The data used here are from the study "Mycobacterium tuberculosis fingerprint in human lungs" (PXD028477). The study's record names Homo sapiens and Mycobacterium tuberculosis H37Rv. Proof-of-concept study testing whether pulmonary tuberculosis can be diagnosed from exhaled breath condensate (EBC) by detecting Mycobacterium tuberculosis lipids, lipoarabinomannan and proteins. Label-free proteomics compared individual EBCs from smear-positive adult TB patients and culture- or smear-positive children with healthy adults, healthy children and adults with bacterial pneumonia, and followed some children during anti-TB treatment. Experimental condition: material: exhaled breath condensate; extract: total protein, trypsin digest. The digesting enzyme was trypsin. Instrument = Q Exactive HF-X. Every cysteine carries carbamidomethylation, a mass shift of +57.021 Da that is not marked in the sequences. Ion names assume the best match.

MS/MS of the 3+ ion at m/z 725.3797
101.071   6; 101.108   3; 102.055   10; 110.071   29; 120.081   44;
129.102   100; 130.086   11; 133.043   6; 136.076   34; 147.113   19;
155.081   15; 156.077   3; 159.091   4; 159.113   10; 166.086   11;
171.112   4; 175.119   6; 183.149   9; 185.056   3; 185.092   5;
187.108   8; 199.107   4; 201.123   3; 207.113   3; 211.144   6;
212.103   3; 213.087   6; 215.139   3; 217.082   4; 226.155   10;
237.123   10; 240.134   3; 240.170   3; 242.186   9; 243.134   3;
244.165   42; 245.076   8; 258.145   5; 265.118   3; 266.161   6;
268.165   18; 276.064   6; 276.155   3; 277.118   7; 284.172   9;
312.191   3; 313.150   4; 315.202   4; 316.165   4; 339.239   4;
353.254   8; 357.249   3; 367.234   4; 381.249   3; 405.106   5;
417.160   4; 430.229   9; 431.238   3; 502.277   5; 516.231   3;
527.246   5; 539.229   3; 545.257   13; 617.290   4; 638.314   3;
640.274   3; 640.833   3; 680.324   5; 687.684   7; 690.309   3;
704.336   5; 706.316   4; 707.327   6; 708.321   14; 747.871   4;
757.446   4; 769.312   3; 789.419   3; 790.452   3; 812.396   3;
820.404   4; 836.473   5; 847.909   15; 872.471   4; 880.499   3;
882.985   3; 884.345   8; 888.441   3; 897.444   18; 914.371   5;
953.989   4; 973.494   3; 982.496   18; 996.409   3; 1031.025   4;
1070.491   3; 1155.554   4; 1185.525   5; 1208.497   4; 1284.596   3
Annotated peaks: 101.108 is immonium K, 102.055 is immonium E, 110.071 is immonium H, 120.081 is immonium F, 129.102 is y1-H2O, 130.086 is y1-NH3, 136.076 is immonium Y, 147.113 is y1, 183.149 is a2, 211.144 is b2, 240.170 is a3, 266.161 is y2-H2O, 268.165 is b3, 284.172 is y2, 353.254 is a4, 367.234 is int(PGIV), 381.249 is b4, 431.238 is y3, 502.277 is y4, 687.684 is y19+++, 704.336 is y6, 747.871 is y13++, 812.396 is y14++, 847.909 is y15++, 888.441 is y16-H2O++, 897.444 is y16++, 953.989 is y17++, 973.494 is y18-H2O++, 982.496 is y18++, 1031.025 is y19++
Likeliest peptide: LPGIVAEGRSDLYVSDAFHK (confidence 0.99)
Theoretical neutral mass: 2173.1168 Da; Protein match: Antithrombin-III (SERPINC1, P41361); Species: Bos taurus; Measured neutral mass: 2173.117 Da; Order taken from the database: G8-V14, S15-D16